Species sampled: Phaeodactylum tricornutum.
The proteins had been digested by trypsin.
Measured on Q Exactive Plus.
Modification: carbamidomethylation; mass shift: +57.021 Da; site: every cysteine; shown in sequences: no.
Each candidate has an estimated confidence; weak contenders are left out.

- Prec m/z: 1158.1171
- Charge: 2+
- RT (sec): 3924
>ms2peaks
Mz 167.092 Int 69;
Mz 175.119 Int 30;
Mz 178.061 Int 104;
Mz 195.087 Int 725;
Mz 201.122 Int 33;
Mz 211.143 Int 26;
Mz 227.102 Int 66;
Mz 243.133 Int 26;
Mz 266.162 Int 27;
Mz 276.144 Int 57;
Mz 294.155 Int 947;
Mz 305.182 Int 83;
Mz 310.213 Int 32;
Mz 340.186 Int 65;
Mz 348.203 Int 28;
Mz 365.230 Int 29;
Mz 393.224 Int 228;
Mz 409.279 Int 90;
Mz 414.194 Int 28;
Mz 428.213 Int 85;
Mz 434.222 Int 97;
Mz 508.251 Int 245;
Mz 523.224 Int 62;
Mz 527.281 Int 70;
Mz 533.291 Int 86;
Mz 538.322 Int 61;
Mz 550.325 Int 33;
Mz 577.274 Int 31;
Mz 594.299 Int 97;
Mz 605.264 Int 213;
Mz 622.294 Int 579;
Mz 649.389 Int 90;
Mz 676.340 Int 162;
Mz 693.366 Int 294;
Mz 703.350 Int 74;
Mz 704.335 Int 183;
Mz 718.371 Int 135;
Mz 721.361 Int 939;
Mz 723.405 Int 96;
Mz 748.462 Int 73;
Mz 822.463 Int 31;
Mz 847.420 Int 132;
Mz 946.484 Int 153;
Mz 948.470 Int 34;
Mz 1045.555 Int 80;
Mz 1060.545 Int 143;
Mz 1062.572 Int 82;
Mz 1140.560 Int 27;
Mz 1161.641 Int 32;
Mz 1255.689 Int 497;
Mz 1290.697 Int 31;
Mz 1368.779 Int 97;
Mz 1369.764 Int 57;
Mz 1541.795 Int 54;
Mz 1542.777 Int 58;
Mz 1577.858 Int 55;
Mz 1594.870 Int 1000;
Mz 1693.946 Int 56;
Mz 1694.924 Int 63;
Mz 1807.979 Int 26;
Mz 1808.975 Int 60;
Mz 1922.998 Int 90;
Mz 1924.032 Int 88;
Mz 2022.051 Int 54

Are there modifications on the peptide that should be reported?
Modifications to report: none.

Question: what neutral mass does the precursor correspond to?
Multiplying (m/z − 1.00728) by 2 gives a neutral mass of 2314.220 Da.

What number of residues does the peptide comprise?
Residue count: 22.

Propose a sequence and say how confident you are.
GHVVDNVPEIPLVVENAVESAK
Chance of being right: 99%

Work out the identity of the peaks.
1594.870 y15; 294.155 b3; 721.361 b7; 195.087 b2; 622.294 b6; 1255.689 y12; 693.366 a7; 508.251 b5; 393.224 b4; 605.264 b6-NH3; 704.335 b7-NH3; 946.484 y9; 1060.545 b10; 718.371 y7; 847.420 y8; 594.299 a6; 434.222 y4; 1368.779 y13; 649.389 int PEIPLV; 1922.998 y18; 409.279 int PLVV; 533.291 y5; 428.213 int VVDN; 305.182 y3; 1045.555 y10; 703.350 b7-H2O; 167.092 a2; 227.102 int PE; 340.186 int PEI; 538.322 int PLVVE; 1369.764 b13; 276.144 b3-H2O; 1693.946 y16; 1577.858 y15-NH3; 2022.051 y19; 201.122 y2-NH3; 550.325 int PEIPL; 310.213 int PLV; 365.230 a4; 414.194 int VENA; 1140.560 b11-NH3; 266.162 a3; 243.133 int EI; 211.143 int IP; 1807.979 y17

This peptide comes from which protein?
Large ribosomal subunit protein uL4 C-terminal domain-containing protein (PHATRDRAFT_51018, B7G1Y6), residues 164 to 185; number of other genes with the same peptide: 1.